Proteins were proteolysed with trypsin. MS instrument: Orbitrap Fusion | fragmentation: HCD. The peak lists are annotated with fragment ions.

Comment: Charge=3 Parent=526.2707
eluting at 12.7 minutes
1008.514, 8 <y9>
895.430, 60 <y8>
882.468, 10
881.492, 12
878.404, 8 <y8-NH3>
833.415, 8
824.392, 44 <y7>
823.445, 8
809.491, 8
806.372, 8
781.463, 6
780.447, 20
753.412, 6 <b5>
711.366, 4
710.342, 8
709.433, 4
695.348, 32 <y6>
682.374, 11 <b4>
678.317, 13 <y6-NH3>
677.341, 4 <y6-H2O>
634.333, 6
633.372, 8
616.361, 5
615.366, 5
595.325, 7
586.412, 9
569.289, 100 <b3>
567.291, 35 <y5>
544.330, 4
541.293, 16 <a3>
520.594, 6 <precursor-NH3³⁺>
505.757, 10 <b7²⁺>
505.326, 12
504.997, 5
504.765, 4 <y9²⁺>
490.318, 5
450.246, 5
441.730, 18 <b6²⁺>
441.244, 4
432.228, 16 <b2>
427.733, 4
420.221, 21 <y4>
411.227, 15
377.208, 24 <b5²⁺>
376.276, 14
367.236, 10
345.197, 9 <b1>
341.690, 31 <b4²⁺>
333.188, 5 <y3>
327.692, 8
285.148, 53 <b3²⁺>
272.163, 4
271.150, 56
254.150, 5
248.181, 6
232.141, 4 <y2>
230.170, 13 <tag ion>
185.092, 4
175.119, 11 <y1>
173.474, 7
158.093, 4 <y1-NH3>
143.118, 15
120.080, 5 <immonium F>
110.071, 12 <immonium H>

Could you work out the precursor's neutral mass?
Applying (m/z − 1.00728) × 3 yields 1575.790 Da.

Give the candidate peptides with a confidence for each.
[TMT6plex]-DSHLAEQFSTGR
Estimated confidence: almost certain, 99%

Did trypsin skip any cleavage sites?
Zero missed sites.

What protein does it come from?
40S ribosomal protein S8 (CHLRE_06g272800v5, A8HVQ1), residues 157 to 168.

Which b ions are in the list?
b1, b2, b3, b4, b5, b6 and b7.